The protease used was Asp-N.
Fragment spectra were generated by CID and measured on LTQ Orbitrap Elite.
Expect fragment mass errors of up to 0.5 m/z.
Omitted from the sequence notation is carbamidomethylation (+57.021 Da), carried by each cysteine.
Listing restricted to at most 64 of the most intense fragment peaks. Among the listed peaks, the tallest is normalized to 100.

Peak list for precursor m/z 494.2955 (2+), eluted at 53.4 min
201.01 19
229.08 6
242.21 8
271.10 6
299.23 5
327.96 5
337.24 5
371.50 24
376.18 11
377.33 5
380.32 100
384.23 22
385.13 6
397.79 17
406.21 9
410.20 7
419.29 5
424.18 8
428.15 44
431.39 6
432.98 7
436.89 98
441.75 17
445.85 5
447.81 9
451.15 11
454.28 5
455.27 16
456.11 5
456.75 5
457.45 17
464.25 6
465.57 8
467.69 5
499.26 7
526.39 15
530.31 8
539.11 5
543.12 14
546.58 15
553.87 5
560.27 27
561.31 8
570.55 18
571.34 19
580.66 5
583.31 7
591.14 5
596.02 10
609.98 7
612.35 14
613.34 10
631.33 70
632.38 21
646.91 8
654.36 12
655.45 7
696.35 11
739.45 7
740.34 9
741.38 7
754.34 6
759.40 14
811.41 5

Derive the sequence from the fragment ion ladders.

The precursor ion (m/z 494.2955, charge 2+) has a neutral mass of 986.576 Da.

y series read C-terminus first; origin at water plus a proton (19.018):
y(n) 376.18: +357.16 = a gap that this step does not resolve
y(n) 560.27: +184.09 = tentatively A + L/I, or P + S, order unknown
y(n) 631.33: +71.06 = A
y(n) 759.40: +128.07 = K/Q
End of the y ladder to MH+: 228.18 = tentatively D + L/I, or E + V, or M + P, or N + N, order unknown

The b ladder begins at 1.007 (a proton) and is read from the N-terminus:
b2 229.08: +228.07 = tentatively D + L/I, or E + V, or M + P, or N + N, order unknown
b4 428.15: +199.07 = tentatively A + K/Q, order unknown
b5 499.26: +71.11 = A
b6 612.35: +113.09 = L/I
b7 740.34: +127.99 = K/Q
b8 811.41: +71.07 = A
Step from the final b ion to the whole peptide (MH+ - H2O): 158.16 = tentatively A + S, or G + T, order unknown

Combined: <228.07>(K/Q)AAL(K/Q)A<158.16>. These steps give only the mass of each gap. Each L may be isoleucine.

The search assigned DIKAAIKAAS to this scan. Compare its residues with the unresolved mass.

228.07 Da is DI, whose residues add up to 228.111.
158.16 Da is AS, whose residues add up to 158.069.
Its calculated mass is 986.576 Da, and the precursor gives 986.576.

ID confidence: confident
Peak identities: 201.01 (a(2)), 229.08 (b(2)), 376.18 (y(4)), 380.32 (y(8) 2+), 406.21 (b(8) 2+), 410.20 (b(4)-H2O), 428.15 (b(4)), 436.89 (y(9) 2+), 441.75 (b(9) 2+), 499.26 (b(5)), 560.27 (y(6)), 561.31 (y(6) isotope), 612.35 (b(6)), 631.33 (y(7)), 632.38 (y(7) isotope), 740.34 (b(7)), 759.40 (y(8)), 811.41 (b(8))